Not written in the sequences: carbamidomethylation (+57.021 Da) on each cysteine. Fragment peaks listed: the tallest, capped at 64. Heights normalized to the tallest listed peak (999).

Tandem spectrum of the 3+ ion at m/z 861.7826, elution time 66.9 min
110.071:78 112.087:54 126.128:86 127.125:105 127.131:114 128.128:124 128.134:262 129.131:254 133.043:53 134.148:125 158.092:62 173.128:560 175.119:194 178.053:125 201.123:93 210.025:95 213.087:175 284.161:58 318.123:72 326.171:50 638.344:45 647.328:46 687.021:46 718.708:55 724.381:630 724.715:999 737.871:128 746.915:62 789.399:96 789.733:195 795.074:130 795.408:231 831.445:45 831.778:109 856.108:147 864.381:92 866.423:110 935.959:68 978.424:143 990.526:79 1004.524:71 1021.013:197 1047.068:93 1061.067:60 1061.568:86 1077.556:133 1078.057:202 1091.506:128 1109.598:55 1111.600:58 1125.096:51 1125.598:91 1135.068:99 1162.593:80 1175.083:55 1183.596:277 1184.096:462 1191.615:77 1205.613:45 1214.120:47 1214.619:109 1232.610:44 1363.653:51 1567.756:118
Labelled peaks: 175.119 [y_1 +R], 647.328 [y_5], 864.381 [y_7 +GC], 978.424 [y_8 +N], 1091.506 [y_9 +I], 737.871 [y_12^2 +NIR], 866.423 [y_14^2 +QE], 795.074 [y_20^3], 201.123 [b_2 +SL], 1109.598 [b_10], 746.915 [b_13^2 +NIR], 1004.524 [b_18^2], 1061.067 [b_19^2 +I], 1125.096 [b_20^2 +Q], 158.092 [y_1-NH3], 318.123 [y_2-NH3], 935.959 [y_15-NH3^2], 1021.013 [y_17-NH3^2], 1077.556 [y_18-NH3^2], 1135.068 [y_19-NH3^2], 1183.596 [y_20-NH3^2], 173.128 [a_2], 856.108 [parent-NH3^3], 326.171 [LPD internal], 112.087 [imm R-NH3], 133.043 [imm C(cam)], 795.408 [y_20^3 iso1], 1061.568 [b_19^2 iso1], 1078.057 [y_18-NH3^2 iso1], 1125.598 [b_20^2 iso1], 1184.096 [y_20-NH3^2 iso1]
Hits: {"SLPDLGLRQENIRINGCAIQCR": 0.99}
Modifications: only the fixed ones
Mass error: +3.5 ppm
Intensity explained: 47%
Bond coverage: 11 of 21
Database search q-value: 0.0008
Measured neutral mass: 2582.326 Da

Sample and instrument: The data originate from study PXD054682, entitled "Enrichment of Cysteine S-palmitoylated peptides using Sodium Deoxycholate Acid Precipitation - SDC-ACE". Species listed for the study: Acyrthosiphon pisum and Mus musculus. Recorded for this sample: material: tissue membrane protein fraction (pooled TMT mix of six tissues); tmt channels: kidney, heart, brain, liver, brown adipose tissue, white adipose tissue (2 replicates each), tissue mixture; extract: SDC-ACE enriched de-palmitoylated peptides; method: TMTpro labelling, high pH RP fractionation, Orbitrap Exploris 480, HCD; fraction: high pH fraction 03. Proteolytic enzyme: trypsin. How were the ions fragmented? By HCD.